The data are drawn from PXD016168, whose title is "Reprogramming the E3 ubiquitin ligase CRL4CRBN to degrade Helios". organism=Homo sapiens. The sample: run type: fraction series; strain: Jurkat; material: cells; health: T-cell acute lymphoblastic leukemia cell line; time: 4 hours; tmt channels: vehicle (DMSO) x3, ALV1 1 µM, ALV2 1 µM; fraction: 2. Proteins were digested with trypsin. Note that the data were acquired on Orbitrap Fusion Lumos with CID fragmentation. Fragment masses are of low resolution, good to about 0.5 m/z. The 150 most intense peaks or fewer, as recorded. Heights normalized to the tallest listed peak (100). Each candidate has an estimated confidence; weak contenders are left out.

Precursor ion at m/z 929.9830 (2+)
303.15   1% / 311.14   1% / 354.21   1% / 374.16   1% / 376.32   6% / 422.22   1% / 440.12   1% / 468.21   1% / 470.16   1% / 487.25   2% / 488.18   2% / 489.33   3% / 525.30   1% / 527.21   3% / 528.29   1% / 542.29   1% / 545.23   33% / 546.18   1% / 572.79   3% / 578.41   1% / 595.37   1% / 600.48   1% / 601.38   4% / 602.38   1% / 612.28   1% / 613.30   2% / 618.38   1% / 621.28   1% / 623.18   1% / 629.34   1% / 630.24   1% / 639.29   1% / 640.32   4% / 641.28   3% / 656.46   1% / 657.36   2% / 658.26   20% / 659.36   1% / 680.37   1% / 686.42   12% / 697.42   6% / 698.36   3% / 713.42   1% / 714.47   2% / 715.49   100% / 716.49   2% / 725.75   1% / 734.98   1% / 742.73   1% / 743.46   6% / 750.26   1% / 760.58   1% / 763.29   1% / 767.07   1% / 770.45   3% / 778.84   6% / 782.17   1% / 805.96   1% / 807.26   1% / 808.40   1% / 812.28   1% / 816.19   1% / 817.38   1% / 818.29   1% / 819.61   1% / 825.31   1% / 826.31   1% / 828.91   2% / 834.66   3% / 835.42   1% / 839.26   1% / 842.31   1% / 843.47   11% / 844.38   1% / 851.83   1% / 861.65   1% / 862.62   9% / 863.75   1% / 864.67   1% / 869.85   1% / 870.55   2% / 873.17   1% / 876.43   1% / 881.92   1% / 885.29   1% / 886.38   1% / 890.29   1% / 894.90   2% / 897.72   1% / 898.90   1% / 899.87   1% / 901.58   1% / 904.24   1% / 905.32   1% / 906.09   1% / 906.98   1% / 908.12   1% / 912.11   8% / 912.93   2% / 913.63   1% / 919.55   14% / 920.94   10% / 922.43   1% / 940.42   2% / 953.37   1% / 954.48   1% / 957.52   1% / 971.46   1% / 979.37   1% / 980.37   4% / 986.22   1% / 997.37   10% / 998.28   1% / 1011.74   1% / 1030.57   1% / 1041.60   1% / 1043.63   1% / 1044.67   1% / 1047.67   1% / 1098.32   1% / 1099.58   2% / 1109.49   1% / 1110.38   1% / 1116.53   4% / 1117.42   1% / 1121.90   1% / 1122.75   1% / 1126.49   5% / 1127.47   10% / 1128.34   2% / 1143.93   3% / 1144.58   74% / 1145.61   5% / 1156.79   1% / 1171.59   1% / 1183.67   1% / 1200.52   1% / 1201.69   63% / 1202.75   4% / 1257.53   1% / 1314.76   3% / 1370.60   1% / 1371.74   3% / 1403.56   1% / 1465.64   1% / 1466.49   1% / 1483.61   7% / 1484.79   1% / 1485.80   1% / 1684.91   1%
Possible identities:
#1 (+42.01)-MEANGLGPQGFPELK(+229.16) [near certain]
Calculated monoisotopic mass: 1857.9498 Da; Intensity explained: 76%; Cleavages seen: 10 of 14; Taxon: Homo sapiens
Peaks accounted for: {"376.32": "y1", "489.33": "y2", "715.49": "y4", "862.62": "y5", "919.55": "y6", "1201.69": "y9", "1314.76": "y10", "1371.74": "y11", "686.42": "y11++", "743.46": "y12++", "843.47": "y14++", "545.23": "b5", "658.26": "b6", "997.37": "b10", "1483.61": "b14", "834.66": "y14-H2O++", "527.21": "b5-H2O", "640.32": "b6-H2O", "980.37": "b10-NH3", "1126.49": "b11-H2O", "1127.47": "b11-NH3", "1116.53": "a11", "1144.58": "y8 or b11", "920.94": "p-H2O++", "546.18": "b5 isotope", "659.36": "b6 isotope", "716.49": "y4 isotope", "863.75": "y5 isotope", "998.28": "b10 isotope", "1128.34": "b11-NH3 isotope", "1202.75": "y9 isotope", "1484.79": "b14 isotope"}